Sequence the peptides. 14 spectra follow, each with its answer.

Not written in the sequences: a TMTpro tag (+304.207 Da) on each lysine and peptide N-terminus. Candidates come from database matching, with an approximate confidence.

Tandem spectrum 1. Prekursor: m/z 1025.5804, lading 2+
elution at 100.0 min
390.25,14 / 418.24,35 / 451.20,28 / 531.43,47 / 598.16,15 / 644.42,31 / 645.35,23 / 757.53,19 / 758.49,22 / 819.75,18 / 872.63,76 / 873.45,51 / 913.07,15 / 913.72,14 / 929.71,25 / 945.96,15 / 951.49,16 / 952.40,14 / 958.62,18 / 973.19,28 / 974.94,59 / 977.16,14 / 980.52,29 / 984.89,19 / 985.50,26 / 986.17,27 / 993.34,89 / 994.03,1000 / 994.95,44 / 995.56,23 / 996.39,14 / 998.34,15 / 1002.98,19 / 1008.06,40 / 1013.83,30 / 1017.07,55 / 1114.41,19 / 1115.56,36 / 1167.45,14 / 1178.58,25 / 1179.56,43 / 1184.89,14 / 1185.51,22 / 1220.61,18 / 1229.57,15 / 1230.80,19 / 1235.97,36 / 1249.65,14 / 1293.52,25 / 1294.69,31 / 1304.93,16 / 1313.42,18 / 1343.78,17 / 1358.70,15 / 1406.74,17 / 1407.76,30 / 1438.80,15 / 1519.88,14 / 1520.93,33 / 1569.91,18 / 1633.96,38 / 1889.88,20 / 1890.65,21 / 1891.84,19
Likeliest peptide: LLLLDTQQESGM[Oxidation]LLR (prob. 0.90)
Assignments:
  1178.58 y10
  1293.52 y11
  418.24 b1
  531.43 b2
  644.42 b3
  872.63 b5
  873.45 b5 M+1

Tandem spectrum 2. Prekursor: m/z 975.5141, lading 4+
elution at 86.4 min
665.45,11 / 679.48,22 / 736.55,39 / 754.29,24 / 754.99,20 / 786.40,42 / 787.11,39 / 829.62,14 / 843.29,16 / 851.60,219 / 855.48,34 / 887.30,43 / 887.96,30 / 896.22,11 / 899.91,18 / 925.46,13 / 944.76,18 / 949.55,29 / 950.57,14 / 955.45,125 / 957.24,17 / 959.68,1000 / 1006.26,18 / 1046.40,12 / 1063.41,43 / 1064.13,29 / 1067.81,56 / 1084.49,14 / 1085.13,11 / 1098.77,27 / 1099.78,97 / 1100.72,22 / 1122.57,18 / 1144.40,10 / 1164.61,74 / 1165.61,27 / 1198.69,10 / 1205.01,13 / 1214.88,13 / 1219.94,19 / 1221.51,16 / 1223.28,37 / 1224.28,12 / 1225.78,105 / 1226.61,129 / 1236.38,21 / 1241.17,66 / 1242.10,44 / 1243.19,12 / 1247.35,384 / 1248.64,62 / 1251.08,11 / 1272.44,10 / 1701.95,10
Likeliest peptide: TELNYKNTEPVLDSDGSYFM[Oxidation]YSKLR (prob. 0.99)
Assignments:
  786.40 y10^2+
  887.30 y12^2+
  1099.78 y16^2+
  679.48 b6^2+
  736.55 b7^2+
  851.60 b9^2+
  949.55 b11^2+

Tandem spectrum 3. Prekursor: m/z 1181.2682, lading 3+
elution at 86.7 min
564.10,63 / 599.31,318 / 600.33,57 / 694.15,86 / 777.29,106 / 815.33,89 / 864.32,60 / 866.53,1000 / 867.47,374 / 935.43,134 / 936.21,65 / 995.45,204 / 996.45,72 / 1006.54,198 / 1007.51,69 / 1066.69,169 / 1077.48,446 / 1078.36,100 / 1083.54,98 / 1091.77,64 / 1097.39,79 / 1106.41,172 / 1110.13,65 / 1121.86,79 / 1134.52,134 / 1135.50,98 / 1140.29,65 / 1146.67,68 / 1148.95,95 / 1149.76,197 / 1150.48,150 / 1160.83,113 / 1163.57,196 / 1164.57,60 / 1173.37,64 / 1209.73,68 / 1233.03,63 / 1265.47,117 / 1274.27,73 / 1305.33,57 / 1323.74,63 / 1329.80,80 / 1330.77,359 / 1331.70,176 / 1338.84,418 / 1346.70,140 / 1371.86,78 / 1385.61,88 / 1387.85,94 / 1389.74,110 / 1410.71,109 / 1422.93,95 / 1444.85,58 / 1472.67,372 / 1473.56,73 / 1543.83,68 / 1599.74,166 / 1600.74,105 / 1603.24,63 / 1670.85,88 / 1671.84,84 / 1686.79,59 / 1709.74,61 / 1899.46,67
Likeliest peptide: TQGSVSAAAGPVGGGGGAM[Oxidation]GGLASGGDVEPGLPVEVR (prob. 0.90)
Assignments:
  599.31 y5
  866.53 y8
  995.45 y9
  1209.73 y11
  1323.74 y13
  1410.71 y14
  1106.41 y25^2+
  1233.03 y28^2+
  777.29 b5
  864.32 b6
  935.43 b7
  1006.54 b8
  1077.48 b9
  1134.52 b10
  1330.77 b12
  1444.85 b14
  1686.79 b18
  1066.69 b23^2+
  1110.13 b24^2+
  1274.27 b28^2+
  1338.84 b29^2+
  1472.67 b32^2+
  1097.39 y25-H2O^2+
  1329.80 b29-H2O^2+
  600.33 y5 M+1
  867.47 y8 M+1
  996.45 y9 M+1
  1007.51 b8 M+1
  1078.36 b9 M+1
  1135.50 b10 M+1
  1331.70 b12 M+1

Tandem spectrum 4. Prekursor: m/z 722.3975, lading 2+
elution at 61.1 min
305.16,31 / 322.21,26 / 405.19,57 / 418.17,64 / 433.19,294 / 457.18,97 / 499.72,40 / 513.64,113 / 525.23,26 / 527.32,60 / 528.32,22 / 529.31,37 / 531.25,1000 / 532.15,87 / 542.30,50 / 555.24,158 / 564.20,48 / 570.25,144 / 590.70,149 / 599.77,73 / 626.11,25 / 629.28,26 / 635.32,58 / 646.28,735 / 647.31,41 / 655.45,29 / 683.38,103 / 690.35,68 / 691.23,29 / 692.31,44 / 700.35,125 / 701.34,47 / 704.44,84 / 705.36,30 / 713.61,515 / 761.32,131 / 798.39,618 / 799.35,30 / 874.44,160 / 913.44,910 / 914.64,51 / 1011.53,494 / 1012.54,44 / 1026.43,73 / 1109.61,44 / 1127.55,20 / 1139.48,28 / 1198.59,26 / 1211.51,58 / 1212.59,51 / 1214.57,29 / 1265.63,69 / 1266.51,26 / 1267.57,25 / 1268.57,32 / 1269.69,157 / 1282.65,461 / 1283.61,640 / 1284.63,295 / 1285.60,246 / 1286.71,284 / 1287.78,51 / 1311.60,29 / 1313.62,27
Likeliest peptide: QHLDDITAAR (prob. 0.99)
Assignments:
  418.17 y4
  531.25 y5
  646.28 y6
  761.32 y7
  874.44 y8
  1011.53 y9
  433.19 b1
  570.25 b2
  683.38 b3
  798.39 b4
  913.44 b5
  457.18 b5^2+
  1026.43 b6
  513.64 b6^2+
  1127.55 b7
  1198.59 b8
  1269.69 b9
  629.28 y6-NH3
  1109.61 b7-H2O
  555.24 b7-H2O^2+
  405.19 a1
  542.30 a2
  655.45 a3
  713.61 precursor-H2O^2+
  532.15 y5 M+1
  647.31 y6 M+1
  799.35 b4 M+1
  1012.54 y9 M+1

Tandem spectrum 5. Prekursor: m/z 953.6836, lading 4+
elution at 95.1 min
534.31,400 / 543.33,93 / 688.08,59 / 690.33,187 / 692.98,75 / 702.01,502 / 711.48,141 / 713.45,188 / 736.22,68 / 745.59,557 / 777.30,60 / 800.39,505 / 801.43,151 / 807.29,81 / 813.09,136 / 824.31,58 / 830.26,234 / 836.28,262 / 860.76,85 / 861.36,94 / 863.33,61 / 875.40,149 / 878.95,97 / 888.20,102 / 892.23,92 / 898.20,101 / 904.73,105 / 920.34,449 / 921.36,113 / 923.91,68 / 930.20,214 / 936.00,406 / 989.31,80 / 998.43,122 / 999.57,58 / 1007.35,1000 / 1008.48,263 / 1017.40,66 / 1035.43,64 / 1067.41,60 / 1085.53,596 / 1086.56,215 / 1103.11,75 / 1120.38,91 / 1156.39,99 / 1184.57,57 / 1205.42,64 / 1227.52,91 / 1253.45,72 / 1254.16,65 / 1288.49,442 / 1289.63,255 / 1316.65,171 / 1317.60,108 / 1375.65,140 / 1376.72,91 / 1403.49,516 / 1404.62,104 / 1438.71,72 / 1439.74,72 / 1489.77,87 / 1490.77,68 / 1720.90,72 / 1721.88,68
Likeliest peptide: GSTYSPTSPGYSPTSPTYSLTSPAISPDDSDEEN (prob. 0.90)
Assignments:
  920.34 y8
  1007.35 y9
  1120.38 y10
  1288.49 y12
  1375.65 y13
  713.45 b4
  800.39 b5
  998.43 b7
  1085.53 b8
  543.33 b8^2+
  702.01 b11^2+
  1489.77 b12
  745.59 b12^2+
  1403.49 b25^2+
  989.31 y9-H2O
  1103.11 b19-H2O^2+
  801.43 b5 M+1
  921.36 y8 M+1
  999.57 b7 M+1
  1008.48 y9 M+1
  1086.56 b8 M+1
  1289.63 y12 M+1
  1376.72 y13 M+1
  1490.77 b12 M+1

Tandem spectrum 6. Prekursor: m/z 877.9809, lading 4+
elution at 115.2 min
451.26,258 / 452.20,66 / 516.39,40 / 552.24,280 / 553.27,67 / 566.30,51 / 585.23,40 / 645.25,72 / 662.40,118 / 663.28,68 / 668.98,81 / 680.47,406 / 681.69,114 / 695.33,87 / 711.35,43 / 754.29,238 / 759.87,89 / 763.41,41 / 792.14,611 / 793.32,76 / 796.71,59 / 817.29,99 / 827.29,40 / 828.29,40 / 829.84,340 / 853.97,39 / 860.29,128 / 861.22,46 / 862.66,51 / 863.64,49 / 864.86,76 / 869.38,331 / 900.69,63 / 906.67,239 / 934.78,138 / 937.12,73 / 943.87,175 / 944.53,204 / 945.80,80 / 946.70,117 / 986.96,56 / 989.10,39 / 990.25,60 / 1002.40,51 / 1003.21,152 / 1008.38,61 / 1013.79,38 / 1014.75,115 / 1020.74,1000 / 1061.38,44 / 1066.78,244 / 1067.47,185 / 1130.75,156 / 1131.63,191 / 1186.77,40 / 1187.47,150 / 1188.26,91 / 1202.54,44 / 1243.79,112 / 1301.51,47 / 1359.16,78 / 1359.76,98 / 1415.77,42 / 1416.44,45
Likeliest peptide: ALIPSLEGRFEDEELQQILDDIQTK (prob. 0.99)
Assignments:
  451.26 y1
  552.24 y2
  680.47 y3
  695.33 b10^2+
  759.87 b11^2+
  817.29 b12^2+
  945.80 b14^2+
  1002.40 b15^2+
  1066.78 b16^2+
  1130.75 b17^2+
  1187.47 b18^2+
  1243.79 b19^2+
  662.40 y3-H2O
  1359.76 y9-H2O
  1067.47 b8-H2O
  452.20 y1 M+1
  553.27 y2 M+1

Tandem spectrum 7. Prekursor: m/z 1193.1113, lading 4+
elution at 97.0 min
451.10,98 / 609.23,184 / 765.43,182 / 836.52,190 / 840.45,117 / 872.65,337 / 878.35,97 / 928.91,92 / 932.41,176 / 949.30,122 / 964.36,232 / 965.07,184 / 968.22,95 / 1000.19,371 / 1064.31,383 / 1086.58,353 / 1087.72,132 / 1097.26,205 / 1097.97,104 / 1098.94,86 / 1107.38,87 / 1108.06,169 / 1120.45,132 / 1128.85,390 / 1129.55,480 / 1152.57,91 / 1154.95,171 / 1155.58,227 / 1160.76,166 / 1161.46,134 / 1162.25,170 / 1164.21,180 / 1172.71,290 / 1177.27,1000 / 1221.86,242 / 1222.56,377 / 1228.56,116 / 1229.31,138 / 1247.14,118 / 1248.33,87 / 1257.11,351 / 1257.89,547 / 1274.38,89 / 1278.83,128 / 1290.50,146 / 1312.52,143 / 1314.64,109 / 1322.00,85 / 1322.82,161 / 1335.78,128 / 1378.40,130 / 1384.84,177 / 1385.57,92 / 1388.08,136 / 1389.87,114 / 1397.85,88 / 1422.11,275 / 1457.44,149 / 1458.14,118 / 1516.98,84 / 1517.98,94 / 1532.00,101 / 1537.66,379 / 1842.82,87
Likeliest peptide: FNQAIAHPGEM[Oxidation]VGALAAQSLGEPATQM[Oxidation]TLNTFHYAGVSAK (prob. 0.98)
Assignments:
  609.23 y3
  836.52 y6
  1384.84 y10
  1222.56 y20^2+
  1278.83 y21^2+
  1422.11 y24^2+
  1457.44 y25^2+
  1177.27 y31^3+
  1274.38 y34^3+
  878.35 b5
  1086.58 b7
  872.65 b14^2+
  928.91 b15^2+
  1000.19 b17^2+
  1064.31 b18^2+
  1108.06 b19^2+
  1164.21 b20^2+
  1257.11 b22^2+
  1257.89 b33^3+
  765.43 y5 or b4
  1335.78 y36^3+ or b35^3+
  1087.72 b7 M+1

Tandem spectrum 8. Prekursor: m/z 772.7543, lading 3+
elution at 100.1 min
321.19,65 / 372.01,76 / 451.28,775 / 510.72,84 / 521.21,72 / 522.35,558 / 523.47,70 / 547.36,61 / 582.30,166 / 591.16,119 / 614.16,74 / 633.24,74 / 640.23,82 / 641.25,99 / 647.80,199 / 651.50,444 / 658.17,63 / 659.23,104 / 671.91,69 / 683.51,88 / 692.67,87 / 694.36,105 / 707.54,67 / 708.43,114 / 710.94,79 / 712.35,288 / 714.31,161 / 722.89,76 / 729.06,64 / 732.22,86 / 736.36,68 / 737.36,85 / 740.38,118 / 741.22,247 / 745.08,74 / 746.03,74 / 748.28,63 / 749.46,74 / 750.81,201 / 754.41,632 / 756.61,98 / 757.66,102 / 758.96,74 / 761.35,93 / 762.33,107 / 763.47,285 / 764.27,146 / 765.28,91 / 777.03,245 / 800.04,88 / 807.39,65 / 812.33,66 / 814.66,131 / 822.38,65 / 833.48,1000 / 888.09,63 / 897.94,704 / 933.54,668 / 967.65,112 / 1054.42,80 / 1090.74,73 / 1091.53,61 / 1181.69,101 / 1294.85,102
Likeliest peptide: M[Oxidation]TSTPETLLEEIEAK (prob. 0.99)
Assignments:
  451.28 y1
  522.35 y2
  651.50 y3
  740.38 y10^2+
  640.23 b3
  741.22 b4
  967.65 b6
  1181.69 b8
  591.16 b8^2+
  1294.85 b9
  647.80 b9^2+
  712.35 b10^2+
  777.03 b11^2+
  833.48 b12^2+
  897.94 b13^2+
  582.30 b8-H2O^2+
  523.47 y2 M+1

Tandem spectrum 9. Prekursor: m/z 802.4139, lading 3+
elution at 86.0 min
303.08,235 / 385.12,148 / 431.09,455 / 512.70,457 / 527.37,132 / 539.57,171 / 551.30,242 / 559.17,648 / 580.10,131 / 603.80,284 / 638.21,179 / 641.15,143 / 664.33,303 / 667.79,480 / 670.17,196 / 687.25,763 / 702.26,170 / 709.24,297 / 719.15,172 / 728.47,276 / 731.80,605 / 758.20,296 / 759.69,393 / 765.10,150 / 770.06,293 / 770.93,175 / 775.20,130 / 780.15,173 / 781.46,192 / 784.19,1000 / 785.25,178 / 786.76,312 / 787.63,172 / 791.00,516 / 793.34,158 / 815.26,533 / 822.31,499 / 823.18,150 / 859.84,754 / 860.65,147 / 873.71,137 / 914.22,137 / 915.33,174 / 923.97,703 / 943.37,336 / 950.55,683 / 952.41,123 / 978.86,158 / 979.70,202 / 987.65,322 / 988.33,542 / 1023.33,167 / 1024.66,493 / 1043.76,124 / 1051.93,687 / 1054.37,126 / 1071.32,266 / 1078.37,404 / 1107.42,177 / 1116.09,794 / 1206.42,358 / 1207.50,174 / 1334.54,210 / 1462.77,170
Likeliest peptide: M[Oxidation]VSALQQQQQQQQQQQR (prob. 0.99)
Assignments:
  303.08 y2
  431.09 y3
  559.17 y4
  687.25 y5
  815.26 y6
  943.37 y7
  1071.32 y8
  664.33 y10^2+
  728.47 y11^2+
  551.30 b2
  638.21 b3
  709.24 b4
  822.31 b5
  1078.37 b7
  1206.42 b8
  603.80 b8^2+
  1334.54 b9
  667.79 b9^2+
  1462.77 b10
  731.80 b10^2+
  859.84 b12^2+
  923.97 b13^2+
  988.33 b14^2+
  1051.93 b15^2+
  1116.09 b16^2+
  670.17 y5-NH3
  1054.37 y8-NH3
  786.76 b11-H2O^2+
  978.86 b14-H2O^2+
  823.18 b5 M+1
  1207.50 b8 M+1

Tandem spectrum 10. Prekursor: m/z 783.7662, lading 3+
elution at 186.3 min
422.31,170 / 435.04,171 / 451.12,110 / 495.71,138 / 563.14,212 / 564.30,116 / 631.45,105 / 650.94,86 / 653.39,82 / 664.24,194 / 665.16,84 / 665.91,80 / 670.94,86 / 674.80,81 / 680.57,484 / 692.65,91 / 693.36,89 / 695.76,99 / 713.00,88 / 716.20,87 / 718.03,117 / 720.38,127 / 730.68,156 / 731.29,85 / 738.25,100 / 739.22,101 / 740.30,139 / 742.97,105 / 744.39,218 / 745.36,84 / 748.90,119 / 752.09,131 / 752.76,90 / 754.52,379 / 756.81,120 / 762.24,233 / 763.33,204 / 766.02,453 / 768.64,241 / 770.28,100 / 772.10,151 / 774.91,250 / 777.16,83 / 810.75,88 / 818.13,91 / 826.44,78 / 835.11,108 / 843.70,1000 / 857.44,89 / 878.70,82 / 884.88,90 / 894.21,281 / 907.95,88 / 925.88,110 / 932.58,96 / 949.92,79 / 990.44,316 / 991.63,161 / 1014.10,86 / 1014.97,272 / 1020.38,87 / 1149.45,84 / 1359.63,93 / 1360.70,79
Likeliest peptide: VGGILVM[Oxidation]PIEDQLTQIM[Oxidation]R (prob. 0.99)
Assignments:
  435.04 y3
  563.14 y4
  664.24 y5
  1020.38 y8
  1149.45 y9
  1359.63 y11
  680.57 y11^2+
  744.39 b5
  990.44 b7
  843.70 b13^2+
  1014.97 b16^2+
  826.44 b6-NH3
  884.88 b14-H2O^2+
  949.92 b15-NH3^2+
  665.16 y5 M+1
  745.36 b5 M+1
  991.63 b7 M+1
  1360.70 y11 M+1

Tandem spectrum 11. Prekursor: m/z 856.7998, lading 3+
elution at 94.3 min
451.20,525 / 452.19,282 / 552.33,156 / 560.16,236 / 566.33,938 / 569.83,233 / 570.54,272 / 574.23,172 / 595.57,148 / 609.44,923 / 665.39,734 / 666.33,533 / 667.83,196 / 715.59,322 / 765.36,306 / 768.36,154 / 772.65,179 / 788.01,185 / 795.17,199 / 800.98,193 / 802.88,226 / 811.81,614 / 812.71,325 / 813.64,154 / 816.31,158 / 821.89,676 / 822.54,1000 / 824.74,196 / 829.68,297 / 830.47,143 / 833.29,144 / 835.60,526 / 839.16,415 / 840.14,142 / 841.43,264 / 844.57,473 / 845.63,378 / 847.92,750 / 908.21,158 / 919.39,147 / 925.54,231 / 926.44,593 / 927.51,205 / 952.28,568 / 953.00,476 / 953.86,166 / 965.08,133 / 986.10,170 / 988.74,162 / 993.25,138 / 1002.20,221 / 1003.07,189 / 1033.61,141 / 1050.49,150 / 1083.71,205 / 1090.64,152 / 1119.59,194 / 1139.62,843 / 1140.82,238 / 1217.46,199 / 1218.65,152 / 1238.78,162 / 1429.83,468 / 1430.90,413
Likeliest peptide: GVLQDGEDVLVNVNM[Oxidation]VDK (prob. 0.99)
Assignments:
  451.20 y1
  566.33 y2
  665.39 y3
  926.44 y5
  1139.62 y7
  570.54 y7^2+
  1238.78 y8
  847.92 y12^2+
  574.23 b3
  609.44 b9^2+
  1429.83 b11
  715.59 b11^2+
  772.65 b12^2+
  821.89 b13^2+
  952.28 b15^2+
  1002.20 b16^2+
  1050.49 b17-H2O^2+
  927.51 y5 M+1
  1140.82 y7 M+1
  1430.90 b11 M+1

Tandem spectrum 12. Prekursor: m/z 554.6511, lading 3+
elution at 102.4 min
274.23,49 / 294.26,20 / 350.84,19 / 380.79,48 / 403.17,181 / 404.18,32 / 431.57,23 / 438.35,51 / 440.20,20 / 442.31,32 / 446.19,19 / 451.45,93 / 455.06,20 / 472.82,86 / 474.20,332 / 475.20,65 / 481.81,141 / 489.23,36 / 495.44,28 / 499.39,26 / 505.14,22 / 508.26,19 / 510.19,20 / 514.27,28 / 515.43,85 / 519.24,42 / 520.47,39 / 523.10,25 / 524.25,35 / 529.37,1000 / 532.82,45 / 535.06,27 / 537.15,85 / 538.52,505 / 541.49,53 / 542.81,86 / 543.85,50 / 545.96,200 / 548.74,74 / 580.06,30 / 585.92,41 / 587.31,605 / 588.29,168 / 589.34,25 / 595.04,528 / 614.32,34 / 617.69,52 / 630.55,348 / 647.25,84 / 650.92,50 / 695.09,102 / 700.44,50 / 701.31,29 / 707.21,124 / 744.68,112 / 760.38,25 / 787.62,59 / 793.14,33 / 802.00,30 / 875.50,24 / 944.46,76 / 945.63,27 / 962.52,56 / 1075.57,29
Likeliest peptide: NLDLDSIIAEVR (prob. 0.99)
Assignments:
  274.23 y2
  403.17 y3
  474.20 y4
  587.31 y5
  700.44 y6
  647.25 b3
  760.38 b4
  875.50 b5
  962.52 b6
  481.81 b6^2+
  1075.57 b7
  538.52 b7^2+
  595.04 b8^2+
  630.55 b9^2+
  695.09 b10^2+
  744.68 b11^2+
  514.27 b2-H2O
  944.46 b6-H2O
  472.82 b6-H2O^2+
  529.37 b7-H2O^2+
  404.18 y3 M+1
  475.20 y4 M+1
  588.29 y5 M+1
  701.31 y6 M+1
  945.63 b6-H2O M+1

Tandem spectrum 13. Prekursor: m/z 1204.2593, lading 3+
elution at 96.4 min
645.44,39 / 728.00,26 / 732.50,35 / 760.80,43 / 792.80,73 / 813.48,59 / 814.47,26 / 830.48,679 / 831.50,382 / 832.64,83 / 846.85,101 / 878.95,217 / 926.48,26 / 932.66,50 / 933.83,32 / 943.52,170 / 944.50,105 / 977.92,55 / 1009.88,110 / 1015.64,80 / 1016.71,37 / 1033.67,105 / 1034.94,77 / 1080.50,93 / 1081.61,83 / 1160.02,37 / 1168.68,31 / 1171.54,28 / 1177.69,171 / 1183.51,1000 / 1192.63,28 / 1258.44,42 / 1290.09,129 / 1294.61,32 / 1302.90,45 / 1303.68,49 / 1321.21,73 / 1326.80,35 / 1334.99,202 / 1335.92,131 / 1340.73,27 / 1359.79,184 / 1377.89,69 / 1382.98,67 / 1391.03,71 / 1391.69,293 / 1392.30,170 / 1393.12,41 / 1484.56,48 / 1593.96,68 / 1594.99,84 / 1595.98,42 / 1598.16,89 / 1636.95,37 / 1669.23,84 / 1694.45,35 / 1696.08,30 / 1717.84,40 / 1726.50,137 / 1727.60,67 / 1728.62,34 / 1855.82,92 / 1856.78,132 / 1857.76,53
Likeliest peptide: LNLSVTTPYNADFDGDEM[Oxidation]NLHLPQSLETR (prob. 0.90)
Assignments:
  830.48 y7
  943.52 y8
  1080.50 y9
  728.00 y12^2+
  1009.88 y17^2+
  645.44 b3
  732.50 b4
  932.66 b6
  1033.67 b7
  1593.96 b12
  1855.82 b14
  1334.99 b21^2+
  926.48 y8-NH3
  1015.64 b7-H2O
  1594.99 b26-H2O^2+
  933.83 b6 M+1
  944.50 y8 M+1
  1016.71 b7-H2O M+1

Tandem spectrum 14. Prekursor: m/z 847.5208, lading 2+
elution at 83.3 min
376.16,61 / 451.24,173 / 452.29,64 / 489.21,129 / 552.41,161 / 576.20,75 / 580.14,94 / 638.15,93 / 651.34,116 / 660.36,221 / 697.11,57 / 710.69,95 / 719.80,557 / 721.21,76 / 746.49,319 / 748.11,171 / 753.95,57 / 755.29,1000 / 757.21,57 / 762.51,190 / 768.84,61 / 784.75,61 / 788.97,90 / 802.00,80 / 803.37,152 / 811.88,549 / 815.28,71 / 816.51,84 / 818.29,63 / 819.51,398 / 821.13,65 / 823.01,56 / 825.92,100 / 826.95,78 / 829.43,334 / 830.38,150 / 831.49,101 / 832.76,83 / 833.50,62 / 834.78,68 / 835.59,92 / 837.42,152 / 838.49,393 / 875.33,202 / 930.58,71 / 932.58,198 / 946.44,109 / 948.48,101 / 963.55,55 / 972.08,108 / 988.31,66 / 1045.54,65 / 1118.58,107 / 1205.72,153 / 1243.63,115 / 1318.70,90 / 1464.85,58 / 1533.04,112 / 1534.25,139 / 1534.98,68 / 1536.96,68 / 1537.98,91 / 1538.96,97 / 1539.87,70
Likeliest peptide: AISGLEGPLTK (prob. 0.99)
Assignments:
  451.24 y1
  552.41 y2
  762.51 y4
  819.51 y5
  948.48 y6
  1118.58 y8
  1205.72 y9
  1318.70 y10
  660.36 y10^2+
  376.16 b1
  489.21 b2
  746.49 b5
  932.58 b7
  1243.63 b10
  930.58 y6-H2O
  838.49 precursor-H2O^2+
  452.29 y1 M+1

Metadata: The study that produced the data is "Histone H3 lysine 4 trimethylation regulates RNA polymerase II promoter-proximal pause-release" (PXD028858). The sample originates from Mus musculus. The study asks how acute loss of H3K4me3, induced by auxin-triggered degradation of the SET1/COMPASS subunit DPY30 in mouse embryonic stem cells, affects RNA polymerase II transcription. In this dataset the RNA polymerase II interactome is compared between DMSO-treated (0 h) and auxin-treated (8 h) DPY30-mAID cells, using RNA polymerase II and IgG immunoprecipitations quantified together by TMTpro multiplexing. Sample details: strain: E14 embryonic stem cells, DPY30-mAID; material: cells; extract: immunoprecipitate; mixed conditions: vehicle (DMSO) 0 h and auxin 8 h; anti-RNA polymerase II and IgG control pull-downs. Protein digestion was performed with trypsin. The mass spectrometer used was Orbitrap Fusion Lumos, with CID as the fragmentation method. Low-resolution MS/MS; allow 0.5 m/z on fragment masses.